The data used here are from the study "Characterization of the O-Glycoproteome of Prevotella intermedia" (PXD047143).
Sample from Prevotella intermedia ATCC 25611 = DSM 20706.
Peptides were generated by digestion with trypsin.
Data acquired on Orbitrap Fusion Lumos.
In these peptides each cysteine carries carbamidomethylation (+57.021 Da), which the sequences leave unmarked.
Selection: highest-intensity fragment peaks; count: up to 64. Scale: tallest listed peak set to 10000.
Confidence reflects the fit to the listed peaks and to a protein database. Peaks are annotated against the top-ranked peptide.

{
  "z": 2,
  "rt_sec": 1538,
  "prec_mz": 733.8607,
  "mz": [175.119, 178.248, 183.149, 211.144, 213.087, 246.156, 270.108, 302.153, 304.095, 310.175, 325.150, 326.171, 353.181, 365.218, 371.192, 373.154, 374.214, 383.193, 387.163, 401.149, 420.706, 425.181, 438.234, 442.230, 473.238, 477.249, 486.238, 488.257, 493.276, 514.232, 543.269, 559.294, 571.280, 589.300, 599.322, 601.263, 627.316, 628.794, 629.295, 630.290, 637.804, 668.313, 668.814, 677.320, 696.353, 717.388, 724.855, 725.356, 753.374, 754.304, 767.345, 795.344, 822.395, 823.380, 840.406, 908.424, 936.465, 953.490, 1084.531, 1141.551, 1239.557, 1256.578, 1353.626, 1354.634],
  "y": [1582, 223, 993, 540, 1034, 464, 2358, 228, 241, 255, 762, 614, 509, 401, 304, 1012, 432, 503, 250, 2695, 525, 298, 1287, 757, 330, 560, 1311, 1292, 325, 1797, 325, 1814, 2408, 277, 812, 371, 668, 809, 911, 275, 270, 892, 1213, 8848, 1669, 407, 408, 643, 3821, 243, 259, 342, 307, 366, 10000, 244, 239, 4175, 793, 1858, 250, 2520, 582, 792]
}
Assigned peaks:
  840.406 y8
  677.320 y13++
  953.490 y9
  753.374 y7
  401.149 PDGM internal
  1256.578 y12
  571.280 y11++
  270.108 PDG internal
  1141.551 y11
  559.294 y5
  514.232 b5
  696.353 y6
  175.119 y1
  486.238 a5
  488.257 y4
  668.814 y13-H2O++ M+1
  213.087 PD internal
  183.149 a2
  629.295 y12++ M+1
  668.313 y13-H2O++
  599.322 a6
  628.794 y12++
  1084.531 y10
  1354.634 y13 M+1
  627.316 b6
  725.356 p-H2O++ M+1
  326.171 b3
  1353.626 y13
  477.249 y9++
  211.144 b2
  420.706 y8++
  383.193 b4
  246.156 y2
  374.214 y3
  724.855 p-H2O++
  601.263 PDGMIS internal
  823.380 y8-NH3
  822.395 y8-H2O
  637.804 b13-H2O++
  1239.557 y12-NH3
  908.424 b9
  304.095 DGM internal
  936.465 y9-NH3
  302.153 GMI internal
Peptide candidates:
  IPDGMISGHANQAR (prob. 0.99)
PTMs: none | Elemental formula: C60H99N21O20S | Explained intensity: 88% | Bonds covered: 13 of 13 | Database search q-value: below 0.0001 | Precursor neutral mass: 1465.707 Da